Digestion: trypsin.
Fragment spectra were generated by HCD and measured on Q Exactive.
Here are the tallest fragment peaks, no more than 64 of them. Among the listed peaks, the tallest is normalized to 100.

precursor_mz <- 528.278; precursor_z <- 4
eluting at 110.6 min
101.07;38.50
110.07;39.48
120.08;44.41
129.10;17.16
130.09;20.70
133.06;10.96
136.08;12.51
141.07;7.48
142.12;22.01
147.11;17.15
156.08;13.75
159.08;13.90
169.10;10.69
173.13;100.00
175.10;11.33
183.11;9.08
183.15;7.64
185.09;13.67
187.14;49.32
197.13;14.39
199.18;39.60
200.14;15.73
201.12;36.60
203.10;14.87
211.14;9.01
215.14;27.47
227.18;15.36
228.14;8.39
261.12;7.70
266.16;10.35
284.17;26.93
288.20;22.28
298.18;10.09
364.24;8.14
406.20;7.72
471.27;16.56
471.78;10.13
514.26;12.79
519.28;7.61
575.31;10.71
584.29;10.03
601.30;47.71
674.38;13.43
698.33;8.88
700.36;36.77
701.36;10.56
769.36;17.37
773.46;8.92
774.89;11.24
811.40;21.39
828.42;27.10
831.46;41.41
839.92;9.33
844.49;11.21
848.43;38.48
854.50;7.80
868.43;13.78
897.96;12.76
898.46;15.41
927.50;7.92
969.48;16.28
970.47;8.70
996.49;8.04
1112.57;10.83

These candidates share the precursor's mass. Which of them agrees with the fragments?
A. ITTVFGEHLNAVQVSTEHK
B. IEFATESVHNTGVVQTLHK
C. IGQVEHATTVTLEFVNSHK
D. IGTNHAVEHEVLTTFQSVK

Final answer: A, ITTVFGEHLNAVQVSTEHK. Matched b and y fragment ions: 12 for A, 2 for B, 2 for C and 2 for D.

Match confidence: 99%
Labelled peaks: 173.13 -> TV-CO internal, 187.14 -> a2, 601.30 -> y5, 120.08 -> imm F, 110.07 -> imm H, 101.07 -> imm Q, 848.43 -> y15^2, 700.36 -> y6, 201.12 -> TV internal, 215.14 -> b2, 828.42 -> y7, 284.17 -> y2, 811.40 -> y7-NH3, 130.09 -> y1-NH3, 129.10 -> y1-H2O, 147.11 -> y1, 200.14 -> LN-CO internal, 898.46 -> y16^2 M+1, 203.10 -> TT internal, 197.13 -> b2-H2O, 185.09 -> TT-H2O internal, 514.26 -> y4, 897.96 -> y16^2, 774.89 -> y14^2, 1112.57 -> b10, 266.16 -> y2-H2O, 298.18 -> b3-H2O, 839.92 -> y15-NH3^2, 183.11 -> TV-H2O internal, 228.14 -> LN internal, 927.50 -> y8, 406.20 -> y7-NH3^2